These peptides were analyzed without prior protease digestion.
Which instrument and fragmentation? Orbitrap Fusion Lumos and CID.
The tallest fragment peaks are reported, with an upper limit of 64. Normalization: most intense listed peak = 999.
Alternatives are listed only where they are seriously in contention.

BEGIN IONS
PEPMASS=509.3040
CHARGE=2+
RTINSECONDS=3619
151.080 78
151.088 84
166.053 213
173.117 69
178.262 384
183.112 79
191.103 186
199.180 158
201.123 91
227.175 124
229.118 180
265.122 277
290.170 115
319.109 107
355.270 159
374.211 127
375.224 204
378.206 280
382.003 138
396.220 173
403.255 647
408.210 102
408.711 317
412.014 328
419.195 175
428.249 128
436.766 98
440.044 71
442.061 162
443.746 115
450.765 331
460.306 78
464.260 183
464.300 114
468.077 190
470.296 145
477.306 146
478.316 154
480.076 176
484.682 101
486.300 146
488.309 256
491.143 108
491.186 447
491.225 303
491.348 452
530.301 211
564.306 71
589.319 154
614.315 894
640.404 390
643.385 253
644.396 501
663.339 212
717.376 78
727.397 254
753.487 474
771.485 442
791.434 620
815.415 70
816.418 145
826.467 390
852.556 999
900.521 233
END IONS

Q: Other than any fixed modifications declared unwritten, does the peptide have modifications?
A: Yes. To report: oxidation on M9.

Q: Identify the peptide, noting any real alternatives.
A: KIIDGLLVM[Oxidation]
Estimated probability: 0.95

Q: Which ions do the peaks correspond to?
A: 166.053 y1 | 265.122 y2 | 355.270 b3 | 378.206 y3 | 470.296 b4 | 477.306 prec-CH4SO++ | 640.404 b6 | 663.339 y6 | 753.487 b7 | 852.556 b8
Likely also present: SLVQGELVTA/2 at m/z 508.79, with 191.103 y2 | 201.123 b2 | 290.170 y3 | 403.255 y4 | 428.249 b4 | 589.319 y6 | 614.315 b6 | 717.376 y7 | 727.397 b7 | 826.467 b8